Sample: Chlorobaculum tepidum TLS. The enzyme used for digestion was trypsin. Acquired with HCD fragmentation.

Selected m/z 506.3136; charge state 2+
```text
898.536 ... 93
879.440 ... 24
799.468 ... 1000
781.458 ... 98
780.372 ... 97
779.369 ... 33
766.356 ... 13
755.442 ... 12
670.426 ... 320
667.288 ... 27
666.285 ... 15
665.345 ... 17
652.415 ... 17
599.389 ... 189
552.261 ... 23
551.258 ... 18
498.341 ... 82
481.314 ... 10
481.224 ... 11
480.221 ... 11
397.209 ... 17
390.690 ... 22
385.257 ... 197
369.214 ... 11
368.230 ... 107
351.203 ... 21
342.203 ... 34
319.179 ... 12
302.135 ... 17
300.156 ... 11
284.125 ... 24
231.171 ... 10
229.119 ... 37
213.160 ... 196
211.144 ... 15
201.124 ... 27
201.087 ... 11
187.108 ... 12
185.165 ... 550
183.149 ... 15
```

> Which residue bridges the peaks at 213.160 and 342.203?
For a gap of 129.043, the match is glutamate (E), with residue mass 129.043.

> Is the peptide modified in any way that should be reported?
No modification to report.

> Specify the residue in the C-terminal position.
Arginine [R].

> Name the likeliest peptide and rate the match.
1. LVEATLPIR | near certain, 99%

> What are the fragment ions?
183.149 = int(LP-CO) | 185.165 = a2 | 201.087 = int(EA) | 201.124 = int(VE-CO) | 211.144 = int(LP) | 213.160 = b2 | 229.119 = int(VE) | 284.125 = int(EAT-H2O) | 300.156 = int(VEA) | 302.135 = int(EAT) | 342.203 = b3 | 368.230 = y3-NH3 | 385.257 = y3 | 481.314 = y4-NH3 | 498.341 = y4 | 599.389 = y5 | 652.415 = y6-H2O | 670.426 = y6 | 781.458 = y7-H2O | 799.468 = y7 | 898.536 = y8